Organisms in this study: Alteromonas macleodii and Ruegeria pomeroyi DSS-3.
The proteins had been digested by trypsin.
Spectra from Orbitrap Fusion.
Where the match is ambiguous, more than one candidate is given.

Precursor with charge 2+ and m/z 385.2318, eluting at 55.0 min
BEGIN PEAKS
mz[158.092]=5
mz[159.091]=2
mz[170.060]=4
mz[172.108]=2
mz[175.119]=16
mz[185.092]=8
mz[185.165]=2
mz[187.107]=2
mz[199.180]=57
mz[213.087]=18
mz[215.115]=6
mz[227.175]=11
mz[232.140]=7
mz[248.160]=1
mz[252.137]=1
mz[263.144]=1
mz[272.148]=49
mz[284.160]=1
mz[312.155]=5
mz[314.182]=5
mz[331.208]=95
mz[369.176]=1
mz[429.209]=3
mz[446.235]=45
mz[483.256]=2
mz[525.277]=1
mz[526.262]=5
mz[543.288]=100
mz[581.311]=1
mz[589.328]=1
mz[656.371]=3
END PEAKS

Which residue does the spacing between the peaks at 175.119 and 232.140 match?
Delta = 57.021; match: glycine (G) (residue mass 57.021).

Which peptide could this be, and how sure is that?
ILPDVGR
Reliability: 0.99

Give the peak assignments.
175.119  y1 +R
232.140  y2 +G
331.208  y3 +V
446.235  y4 +D
543.288  y5 +P
272.148  y5^2
656.371  y6 +L
227.175  b2 +IL
158.092  y1-NH3
215.115  y2-NH3
314.182  y3-NH3
429.209  y4-NH3
525.277  y5-H2O
526.262  y5-NH3
263.144  y5-H2O^2
199.180  a2
185.092  internal PD-CO
213.087  internal PD
312.155  internal PDV
369.176  internal PDVG